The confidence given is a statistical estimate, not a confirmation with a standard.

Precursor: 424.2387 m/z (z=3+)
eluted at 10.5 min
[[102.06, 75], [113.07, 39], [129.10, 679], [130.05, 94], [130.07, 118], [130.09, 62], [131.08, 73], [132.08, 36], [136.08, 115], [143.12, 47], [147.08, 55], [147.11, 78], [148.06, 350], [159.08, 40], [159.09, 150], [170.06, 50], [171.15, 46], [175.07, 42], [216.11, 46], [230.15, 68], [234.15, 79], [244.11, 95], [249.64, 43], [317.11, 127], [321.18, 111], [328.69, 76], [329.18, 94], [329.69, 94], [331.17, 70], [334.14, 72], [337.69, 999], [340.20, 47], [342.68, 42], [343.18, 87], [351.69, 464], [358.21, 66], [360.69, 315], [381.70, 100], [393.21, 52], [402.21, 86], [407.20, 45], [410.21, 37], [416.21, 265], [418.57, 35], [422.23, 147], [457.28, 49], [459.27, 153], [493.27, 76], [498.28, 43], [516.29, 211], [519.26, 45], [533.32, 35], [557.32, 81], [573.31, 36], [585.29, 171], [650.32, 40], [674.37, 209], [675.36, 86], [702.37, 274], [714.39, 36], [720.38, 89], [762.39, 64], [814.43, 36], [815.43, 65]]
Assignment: GTKAVTKYTSSK, probability 0.90
Modified residues: none
Chemical formula: C55H95N15O19
Calculated monoisotopic mass: 1269.6929 Da
Error: +1.1 ppm
Bonds covered: 8 of 11
Observed mass: 1269.694 Da
Order taken from the database: G1-T2, K3-A4, T6-K7
Ions assigned:
m/z 129.10: y1-H2O
m/z 585.29: y5
m/z 422.23: y4
m/z 136.08: imm. Y
m/z 321.18: y3
m/z 234.15: y2
m/z 147.11: y1
m/z 131.08: a2
m/z 358.21: b4
m/z 130.09: y1-NH3
m/z 457.28: b5
m/z 340.20: b4-H2O
m/z 159.08: b2
m/z 814.43: y7

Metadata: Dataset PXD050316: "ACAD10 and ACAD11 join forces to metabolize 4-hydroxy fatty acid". In terms of species, the sample is from Homo sapiens. Sample details: material: cell lysate affinity pull-down; extract: anti-HA pull-down. Protein digestion was performed with Glu-C. Which instrument and fragmentation? Orbitrap Fusion Lumos and HCD.